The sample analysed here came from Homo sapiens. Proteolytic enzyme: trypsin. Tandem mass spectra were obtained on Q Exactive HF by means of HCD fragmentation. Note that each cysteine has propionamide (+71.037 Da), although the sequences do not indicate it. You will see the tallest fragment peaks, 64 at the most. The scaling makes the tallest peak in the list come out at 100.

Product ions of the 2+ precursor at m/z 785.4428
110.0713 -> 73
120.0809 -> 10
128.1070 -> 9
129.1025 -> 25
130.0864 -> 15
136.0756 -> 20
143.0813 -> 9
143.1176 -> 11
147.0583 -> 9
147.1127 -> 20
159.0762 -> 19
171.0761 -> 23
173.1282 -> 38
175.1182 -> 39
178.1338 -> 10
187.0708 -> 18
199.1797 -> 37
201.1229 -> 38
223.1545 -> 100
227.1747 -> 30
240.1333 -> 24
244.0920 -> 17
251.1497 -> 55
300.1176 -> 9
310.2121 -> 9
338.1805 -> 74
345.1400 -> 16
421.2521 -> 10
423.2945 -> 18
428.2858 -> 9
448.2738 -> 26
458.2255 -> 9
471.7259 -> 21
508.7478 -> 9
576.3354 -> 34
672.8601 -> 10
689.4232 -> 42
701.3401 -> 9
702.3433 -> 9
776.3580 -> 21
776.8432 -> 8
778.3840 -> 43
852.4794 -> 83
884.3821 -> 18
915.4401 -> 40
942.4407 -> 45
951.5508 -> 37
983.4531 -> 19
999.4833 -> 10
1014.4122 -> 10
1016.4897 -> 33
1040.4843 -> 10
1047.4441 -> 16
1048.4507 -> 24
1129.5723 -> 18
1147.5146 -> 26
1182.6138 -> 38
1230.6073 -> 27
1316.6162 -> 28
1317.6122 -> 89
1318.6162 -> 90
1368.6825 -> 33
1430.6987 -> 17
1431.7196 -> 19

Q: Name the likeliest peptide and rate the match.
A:
1. LILTLTHGTAVCTR	99%

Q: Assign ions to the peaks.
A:
mz,ion
110.07,imm(H)
175.12,y1
199.18,a2
227.17,b2
423.29,b4-H2O
458.23,y8^2+
508.75,y9^2+
778.38,y7
915.44,y8
1016.49,y9
1129.57,y10
Probably co-isolated: VTGEGCVYLQTSLK (2+), giving y1 147.11, b2 201.12, y4 448.27, y5 576.34, y7 852.48, y8 951.55, y10 1182.61, y12 1368.68